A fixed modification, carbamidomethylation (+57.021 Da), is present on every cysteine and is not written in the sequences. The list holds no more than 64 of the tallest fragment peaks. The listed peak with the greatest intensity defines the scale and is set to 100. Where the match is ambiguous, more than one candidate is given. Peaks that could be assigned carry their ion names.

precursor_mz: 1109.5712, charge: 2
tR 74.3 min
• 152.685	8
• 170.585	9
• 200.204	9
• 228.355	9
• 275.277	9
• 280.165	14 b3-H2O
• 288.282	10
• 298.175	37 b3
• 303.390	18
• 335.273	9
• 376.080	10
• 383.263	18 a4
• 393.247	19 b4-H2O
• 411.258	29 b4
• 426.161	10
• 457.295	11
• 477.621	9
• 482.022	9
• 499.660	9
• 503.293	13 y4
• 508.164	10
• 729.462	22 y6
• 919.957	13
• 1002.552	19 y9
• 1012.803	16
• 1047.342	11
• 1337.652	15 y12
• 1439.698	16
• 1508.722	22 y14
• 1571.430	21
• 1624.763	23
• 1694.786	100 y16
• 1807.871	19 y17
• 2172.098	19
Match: LPSIIADNGGYDSADLISQLR (0.90)
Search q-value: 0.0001
Protein's organism: Schistosoma mansoni
Residues the ladder does not order: L1-S3, A6-D7, N8-G9, G10-D12, S13-D15, S18-R21

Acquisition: The sample material stems from Schistosoma mansoni. Conditions of this sample: material: esophageal fragment of adult worm; time: adult, 45 days after mouse infection. Proteolytic enzyme: trypsin. Data were collected on Q Exactive HF.